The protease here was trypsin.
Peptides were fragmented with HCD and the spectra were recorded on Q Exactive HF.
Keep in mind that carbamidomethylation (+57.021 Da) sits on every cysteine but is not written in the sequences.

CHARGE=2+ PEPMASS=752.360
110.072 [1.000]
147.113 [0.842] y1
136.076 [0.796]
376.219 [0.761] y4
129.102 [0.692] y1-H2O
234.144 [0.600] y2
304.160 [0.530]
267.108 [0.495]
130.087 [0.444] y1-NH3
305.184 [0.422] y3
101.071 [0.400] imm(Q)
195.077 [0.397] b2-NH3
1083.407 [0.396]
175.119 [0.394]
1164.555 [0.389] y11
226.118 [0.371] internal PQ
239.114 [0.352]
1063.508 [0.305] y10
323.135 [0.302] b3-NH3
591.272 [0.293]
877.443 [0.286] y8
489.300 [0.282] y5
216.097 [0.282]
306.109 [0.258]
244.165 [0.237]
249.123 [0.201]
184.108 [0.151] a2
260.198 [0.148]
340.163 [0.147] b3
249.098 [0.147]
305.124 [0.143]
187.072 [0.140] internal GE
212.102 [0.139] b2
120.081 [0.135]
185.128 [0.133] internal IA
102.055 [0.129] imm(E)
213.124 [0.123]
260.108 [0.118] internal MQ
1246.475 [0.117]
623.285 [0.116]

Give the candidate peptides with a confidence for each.
NPQTGEEMQIAASK (very strong, 99%)

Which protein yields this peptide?
Uncharacterized protein (PTTT1_LOCUS31731, A0A8J9T6X2), residues 60 to 73.

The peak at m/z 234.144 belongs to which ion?
Identity of m/z 234.144: y2 - the last 2 residues (SK), charge 1+.

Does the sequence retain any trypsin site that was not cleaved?
None.